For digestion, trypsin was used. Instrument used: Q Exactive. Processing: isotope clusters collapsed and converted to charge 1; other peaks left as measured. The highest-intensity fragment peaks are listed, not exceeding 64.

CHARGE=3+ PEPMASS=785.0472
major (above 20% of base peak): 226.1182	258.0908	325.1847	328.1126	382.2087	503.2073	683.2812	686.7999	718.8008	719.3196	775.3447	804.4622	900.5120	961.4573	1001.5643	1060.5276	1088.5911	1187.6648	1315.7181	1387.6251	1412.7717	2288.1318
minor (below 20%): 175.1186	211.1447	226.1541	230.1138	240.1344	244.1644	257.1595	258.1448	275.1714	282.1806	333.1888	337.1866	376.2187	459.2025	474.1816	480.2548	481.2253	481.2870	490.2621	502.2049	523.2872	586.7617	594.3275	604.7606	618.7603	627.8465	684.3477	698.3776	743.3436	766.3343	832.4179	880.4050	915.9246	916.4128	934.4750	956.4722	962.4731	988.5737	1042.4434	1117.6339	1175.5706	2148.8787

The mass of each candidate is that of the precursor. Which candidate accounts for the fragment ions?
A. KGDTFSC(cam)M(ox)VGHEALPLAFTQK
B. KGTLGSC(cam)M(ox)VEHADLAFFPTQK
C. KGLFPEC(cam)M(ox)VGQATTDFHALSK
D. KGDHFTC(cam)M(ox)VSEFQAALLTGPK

Which one? A, KGDTFSC(cam)M(ox)VGHEALPLAFTQK. Per candidate, the matched b and y ions number 14 for A, 2 for B, 1 for C and 1 for D.

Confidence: 0.99
Annotation: 275.1714: y2 | 376.2187: y3 | 523.2872: y4 | 594.3275: y5 | 804.4622: y7 | 988.5737: y9 | 1117.6339: y10 | 627.8465: y11++ | 618.7603: b11++ | 683.2812: b12++ | 718.8008: b13++ | 775.3447: b14++ | 880.4050: b16++ | 915.9246: b17++ | 257.1595: y2-H2O | 258.1448: y2-NH3 | 900.5120: y8-NH3 | 766.3343: b14-H2O++ | 282.1806: internal ALP